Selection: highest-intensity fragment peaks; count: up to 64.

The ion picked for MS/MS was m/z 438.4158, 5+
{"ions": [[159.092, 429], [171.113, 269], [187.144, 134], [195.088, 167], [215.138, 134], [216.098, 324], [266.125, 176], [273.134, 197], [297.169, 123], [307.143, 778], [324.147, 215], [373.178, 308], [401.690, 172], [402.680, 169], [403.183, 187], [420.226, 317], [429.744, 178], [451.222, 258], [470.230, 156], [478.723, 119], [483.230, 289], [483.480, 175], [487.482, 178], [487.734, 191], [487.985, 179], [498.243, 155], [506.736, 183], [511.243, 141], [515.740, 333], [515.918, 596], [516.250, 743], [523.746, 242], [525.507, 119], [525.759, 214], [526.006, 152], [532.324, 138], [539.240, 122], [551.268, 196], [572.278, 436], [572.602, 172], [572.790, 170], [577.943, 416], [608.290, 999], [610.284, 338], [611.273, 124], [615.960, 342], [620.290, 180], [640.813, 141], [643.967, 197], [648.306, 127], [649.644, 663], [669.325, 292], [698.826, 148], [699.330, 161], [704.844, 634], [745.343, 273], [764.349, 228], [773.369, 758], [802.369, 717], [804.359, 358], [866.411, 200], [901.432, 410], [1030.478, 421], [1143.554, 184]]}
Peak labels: 307.143 y2, 420.226 y3, 551.268 y4, 608.290 y5, 745.343 y6, 373.178 y6++, 802.369 y7, 401.690 y7++, 901.432 y8, 451.222 y8++, 1030.478 y9, 515.740 y9++, 1143.554 y10, 572.278 y10++, 640.813 y11++, 669.325 y12++, 704.844 y13++, 470.230 y13+++, 773.369 y14++, 515.918 y14+++, 866.411 y15++, 577.943 y15+++, 615.960 y16+++, 649.644 y17+++, 506.736 y9-H2O++, 171.113 internal GL, 187.144 internal LT-CO, 195.088 internal GH, 215.138 internal LT, 216.098 internal TN, 266.125 internal HAG, 324.147 internal WH, 403.183 internal HAGH, 159.092 Imm-W, 516.250 y14+++ isotope
Rank 1: AGLTNWHAGHIEVGHGMIC(cam)K - 99%
Modified residues: carbamidomethylation on C19; Molecular formula: C95H146N30O26S2; Calculated monoisotopic mass: 2187.0466 Da; Precursor error: -1.8 ppm; Intensity explained: 71%; Order not shown by the fragments: A1-L3, C19-K20

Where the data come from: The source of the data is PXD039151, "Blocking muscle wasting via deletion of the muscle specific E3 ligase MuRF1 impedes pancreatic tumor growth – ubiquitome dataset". This one is from Mus musculus. Experimental condition: material: tibialis anterior muscle (pooled); extract: diGly (K-ε-GG) ubiquitin remnant peptide enrichment. Proteolysis: trypsin. The mass spectrometer used was Orbitrap Fusion Lumos, with HCD as the fragmentation method.